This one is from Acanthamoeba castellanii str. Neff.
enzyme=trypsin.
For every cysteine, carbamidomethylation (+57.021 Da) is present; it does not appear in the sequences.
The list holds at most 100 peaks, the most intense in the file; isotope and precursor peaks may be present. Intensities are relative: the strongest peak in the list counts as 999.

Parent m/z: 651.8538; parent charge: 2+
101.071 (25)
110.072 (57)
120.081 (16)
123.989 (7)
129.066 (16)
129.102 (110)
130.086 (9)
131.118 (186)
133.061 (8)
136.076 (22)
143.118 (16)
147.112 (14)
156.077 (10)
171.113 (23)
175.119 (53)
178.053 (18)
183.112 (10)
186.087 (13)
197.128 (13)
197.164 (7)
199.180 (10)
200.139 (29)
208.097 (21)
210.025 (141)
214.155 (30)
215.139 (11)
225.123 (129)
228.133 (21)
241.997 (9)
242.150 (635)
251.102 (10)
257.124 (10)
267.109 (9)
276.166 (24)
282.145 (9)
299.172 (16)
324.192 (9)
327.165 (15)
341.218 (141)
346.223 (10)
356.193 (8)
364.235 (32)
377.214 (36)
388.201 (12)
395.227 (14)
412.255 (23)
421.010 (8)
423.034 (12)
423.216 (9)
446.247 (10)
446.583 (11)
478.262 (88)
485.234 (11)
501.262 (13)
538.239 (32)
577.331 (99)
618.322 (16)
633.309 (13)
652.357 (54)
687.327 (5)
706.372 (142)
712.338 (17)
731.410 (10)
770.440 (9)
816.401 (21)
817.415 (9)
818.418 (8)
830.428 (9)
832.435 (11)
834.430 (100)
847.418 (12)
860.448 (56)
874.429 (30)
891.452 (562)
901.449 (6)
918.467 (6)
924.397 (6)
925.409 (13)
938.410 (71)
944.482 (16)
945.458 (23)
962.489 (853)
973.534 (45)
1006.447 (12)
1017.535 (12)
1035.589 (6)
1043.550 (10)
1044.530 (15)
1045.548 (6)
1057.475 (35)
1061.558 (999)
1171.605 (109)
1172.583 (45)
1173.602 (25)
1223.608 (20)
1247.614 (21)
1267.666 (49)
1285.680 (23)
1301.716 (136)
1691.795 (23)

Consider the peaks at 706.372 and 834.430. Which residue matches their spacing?
That is a gap of 128.058, so it matches glutamine (Q) (residue mass 128.059).

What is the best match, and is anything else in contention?
LQVAGQEVTTTR
Match confidence: 99%

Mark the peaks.
1061.558 = y10, 962.489 = y9, 242.150 = b2, 891.452 = y8, 706.372 = y6, 341.218 = b3, 225.123 = b2-NH3, 1171.605 = y11-H2O, 834.430 = y7, 577.331 = y5, 478.262 = y4, 175.119 = y1, 1172.583 = y11-NH3, 377.214 = y3, 214.155 = a2, 874.429 = y8-NH3, 200.139 = internal QV-CO, 101.071 = Q immonium, 276.166 = y2, 412.255 = b4, 945.458 = y9-NH3, 171.113 = internal VA, 228.133 = internal QV, 944.482 = y9-H2O, 299.172 = internal QVA, 129.066 = internal AG, 143.118 = internal VA-CO, 1044.530 = y10-NH3, 395.227 = b4-NH3, 186.087 = internal GQ, 257.124 = internal AGQ, 1043.550 = y10-H2O, 324.192 = b3-NH3, 356.193 = internal QVAG

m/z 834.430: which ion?
m/z 834.430 corresponds to y7, i.e. the last 7 residues (QEVTTTR), charge 1+.

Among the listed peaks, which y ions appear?
y1, y2, y3, y4, y5, y6, y7, y8, y9 and y10.

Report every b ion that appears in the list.
b2, b3 and b4.

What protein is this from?
C2 domain-containing protein (ACA1_142080, L8HB93), residues 32 to 43.